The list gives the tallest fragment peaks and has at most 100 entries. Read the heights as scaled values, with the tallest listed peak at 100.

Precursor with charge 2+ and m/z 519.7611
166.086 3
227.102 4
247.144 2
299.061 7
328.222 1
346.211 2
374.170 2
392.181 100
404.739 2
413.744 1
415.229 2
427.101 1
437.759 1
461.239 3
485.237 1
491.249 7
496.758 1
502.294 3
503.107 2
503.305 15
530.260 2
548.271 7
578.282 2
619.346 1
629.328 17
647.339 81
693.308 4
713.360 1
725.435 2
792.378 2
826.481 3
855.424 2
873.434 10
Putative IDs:
1) VFVDSVPEF	near certain, 99%
Modifications: none
Error: +0.7 ppm
Intensity explained: 85%
Cleavages seen: 6 of 8
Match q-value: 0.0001
Protein match: Integrator complex subunit 9 (INTS9, Q9NV88)
Residues: 75-83
Organism: Homo sapiens
Precursor neutral mass: 1037.508 Da
Residues the ladder does not order: V1-F2, P7-E8
Fragment matches:
- 166.09: y1
- 392.18: y3
- 491.25: y4
- 578.28: y5
- 693.31: y6
- 792.38: y7
- 247.14: b2
- 346.21: b3
- 461.24: b4
- 548.27: b5
- 647.34: b6
- 873.43: b8
- 374.17: y3-H2O
- 530.26: b5-H2O
- 629.33: b6-H2O
- 855.42: b8-H2O
- 619.35: a6
- 227.10: internal PE

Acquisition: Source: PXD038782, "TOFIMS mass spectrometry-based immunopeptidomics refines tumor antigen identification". The sample was prepared from Homo sapiens. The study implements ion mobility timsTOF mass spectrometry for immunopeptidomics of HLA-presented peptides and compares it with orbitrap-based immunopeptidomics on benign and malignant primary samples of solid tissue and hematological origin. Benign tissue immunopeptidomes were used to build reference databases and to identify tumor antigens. Recorded for this sample: extract: HLA ligand immunoaffinity purification; method: Orbitrap Fusion Lumos DDA. The analysis was done without digesting the sample with a protease. The peptide ions were fragmented by CID.